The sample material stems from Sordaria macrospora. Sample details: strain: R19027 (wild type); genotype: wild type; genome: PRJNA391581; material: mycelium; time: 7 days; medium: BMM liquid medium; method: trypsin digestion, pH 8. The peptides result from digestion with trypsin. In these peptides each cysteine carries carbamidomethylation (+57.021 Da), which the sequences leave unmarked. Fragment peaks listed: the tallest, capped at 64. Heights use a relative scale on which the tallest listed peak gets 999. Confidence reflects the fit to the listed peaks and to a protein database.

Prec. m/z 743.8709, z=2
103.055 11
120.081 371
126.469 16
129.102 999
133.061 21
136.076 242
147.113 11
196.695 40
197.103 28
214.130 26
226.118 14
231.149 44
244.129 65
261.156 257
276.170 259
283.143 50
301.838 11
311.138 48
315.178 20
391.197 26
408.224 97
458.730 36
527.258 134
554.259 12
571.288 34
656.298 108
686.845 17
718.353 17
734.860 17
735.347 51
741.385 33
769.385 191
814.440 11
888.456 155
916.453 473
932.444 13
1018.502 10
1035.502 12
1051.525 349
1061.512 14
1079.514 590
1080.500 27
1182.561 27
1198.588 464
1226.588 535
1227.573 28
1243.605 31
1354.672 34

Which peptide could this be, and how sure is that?
1) GRTPDELFYFKN (0.99)

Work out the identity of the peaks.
{"120.081": "imm(F)", "133.061": "y_1+", "136.076": "imm(Y)", "197.103": "b_2-NH3+", "214.130": "b_2+", "244.129": "y_2-NH3+", "261.156": "y_2+", "276.170": "int(FK)", "283.143": "int(FY-CO)", "311.138": "int(FY)", "315.178": "b_3+", "391.197": "y_3-NH3+", "408.224": "y_3+", "458.730": "b_8++", "527.258": "b_5+", "554.259": "y_4-NH3+", "571.288": "y_4+", "656.298": "b_6+", "718.353": "y_5+", "734.860": "precursor-H2O++", "741.385": "a_7+", "769.385": "b_7+", "888.456": "a_8+", "916.453": "b_8+", "1051.525": "a_9+", "1061.512": "b_9-H2O+", "1079.514": "b_9+", "1198.588": "a_10+", "1226.588": "b_10+", "1354.672": "b_11+"}